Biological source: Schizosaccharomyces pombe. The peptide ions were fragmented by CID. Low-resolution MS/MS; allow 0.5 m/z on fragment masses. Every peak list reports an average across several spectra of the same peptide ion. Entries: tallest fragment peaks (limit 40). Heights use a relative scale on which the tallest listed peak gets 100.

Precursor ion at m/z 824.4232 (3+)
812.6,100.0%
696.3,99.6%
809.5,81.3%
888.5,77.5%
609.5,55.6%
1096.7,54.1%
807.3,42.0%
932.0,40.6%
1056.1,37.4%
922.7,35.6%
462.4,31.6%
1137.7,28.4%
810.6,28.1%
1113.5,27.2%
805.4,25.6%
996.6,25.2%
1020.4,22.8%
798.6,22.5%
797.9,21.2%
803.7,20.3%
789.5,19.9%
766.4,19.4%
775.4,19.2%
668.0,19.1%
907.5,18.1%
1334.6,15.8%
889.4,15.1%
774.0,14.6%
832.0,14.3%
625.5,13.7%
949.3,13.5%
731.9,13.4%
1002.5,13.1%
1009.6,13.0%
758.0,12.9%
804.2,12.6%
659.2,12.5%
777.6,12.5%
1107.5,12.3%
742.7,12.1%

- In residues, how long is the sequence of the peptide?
  23 residues long.

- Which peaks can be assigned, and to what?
  462.4	y4
609.5	y5 +F
696.3	y6 +S
809.5	y7 +L
922.7	y8 +L
1009.6	y9 +S
1137.7	y11 +GA
907.5	b8
1020.4	b9 +L
1107.5	b10 +S
1334.6	b12 +NI
668.0	b12^2
731.9	b14^2 +GA
775.4	b15^2 +S
832.0	b16^2 +L
888.5	b17^2 +L
932.0	b18^2 +S
1056.1	b20^2 +FT
774.0	y15-18^2
1002.5	b9-18
659.2	b12-18^2
766.4	b15-18^2
996.6	b19-18^2
1096.7	b21-18^2
810.6	y7 M+1

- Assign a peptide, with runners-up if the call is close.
  VETVEDSFLSNIGASLLSFTVDK
Confidence in the match: high, 99%
Alternative assignments: none

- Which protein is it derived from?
  U3 small nucleolar RNA-associated protein 4 (utp4, O60161), residues 418 to 440.

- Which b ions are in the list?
  b8, b9, b10, b12, b14, b15, b16, b17, b18 and b20.